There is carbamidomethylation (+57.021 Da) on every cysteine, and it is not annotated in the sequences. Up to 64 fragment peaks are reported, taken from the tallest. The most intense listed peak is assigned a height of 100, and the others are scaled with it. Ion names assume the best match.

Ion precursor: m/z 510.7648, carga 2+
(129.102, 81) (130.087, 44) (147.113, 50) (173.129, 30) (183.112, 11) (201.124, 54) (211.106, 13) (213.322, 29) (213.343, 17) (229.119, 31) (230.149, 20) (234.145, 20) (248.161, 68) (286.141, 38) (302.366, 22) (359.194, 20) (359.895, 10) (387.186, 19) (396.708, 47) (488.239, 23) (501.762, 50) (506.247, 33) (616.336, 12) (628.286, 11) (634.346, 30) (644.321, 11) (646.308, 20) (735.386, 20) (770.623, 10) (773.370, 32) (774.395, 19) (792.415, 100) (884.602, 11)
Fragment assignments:
129.102	y1-H2O
130.087	y1-NH3
147.113	y1
201.124	a2
211.106	b2-H2O
229.119	b2
230.149	y2-H2O
248.161	y2
286.141	b3
359.194	y3-H2O
387.186	b4
396.708	y7++
488.239	y4-H2O
501.762	precursor-H2O++
506.247	y4
616.336	y5-H2O
634.346	y5
644.321	b6
735.386	y6
773.370	b7
774.395	y7-H2O
792.415	y7
Candidate: (fo)-SIGTKEETK
Assignment confidence: good, 90%
Modified residues: formylation on the N-terminus
Calculated mass: 1019.5135 Da
Mass error: +1.5 ppm
Explained intensity: 81%
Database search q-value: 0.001
Precursor neutral mass: 1019.515 Da

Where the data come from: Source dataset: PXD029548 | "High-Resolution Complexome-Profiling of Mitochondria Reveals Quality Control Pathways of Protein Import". The sample analysed here came from Saccharomyces cerevisiae. Experimental condition: material: isolated mitochondria; extract: digitonin-solubilised protein complexes, blue native gel slice; fraction: gel slice 113. Digestion: trypsin. Which instrument? Orbitrap Exploris 480.